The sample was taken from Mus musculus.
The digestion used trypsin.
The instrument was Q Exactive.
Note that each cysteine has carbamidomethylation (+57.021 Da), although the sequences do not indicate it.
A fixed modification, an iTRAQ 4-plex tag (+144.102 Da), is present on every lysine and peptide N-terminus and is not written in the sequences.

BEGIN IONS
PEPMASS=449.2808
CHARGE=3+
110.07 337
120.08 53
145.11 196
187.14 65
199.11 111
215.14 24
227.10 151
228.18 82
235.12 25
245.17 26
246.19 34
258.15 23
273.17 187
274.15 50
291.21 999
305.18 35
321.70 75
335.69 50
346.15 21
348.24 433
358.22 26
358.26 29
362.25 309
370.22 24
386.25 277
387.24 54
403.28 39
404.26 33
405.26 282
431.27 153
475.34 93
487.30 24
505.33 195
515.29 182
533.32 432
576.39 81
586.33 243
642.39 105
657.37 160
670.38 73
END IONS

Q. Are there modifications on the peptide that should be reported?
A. The answer is no.

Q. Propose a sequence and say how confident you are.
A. EIQAALTLAK
Probability correct: 0.99

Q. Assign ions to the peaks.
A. 291.21: y1 | 362.25: y2 | 586.33: b4 | 145.11: tag ion | 515.29: b3 | 657.37: b5 | 475.34: y3 | 576.39: y4 | 387.24: b2 | 274.15: b1 | 487.30: a3

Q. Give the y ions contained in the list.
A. y1, y2, y3 and y4.

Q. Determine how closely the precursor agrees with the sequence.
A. Calc. m/z 449.2813, error -1.1 ppm.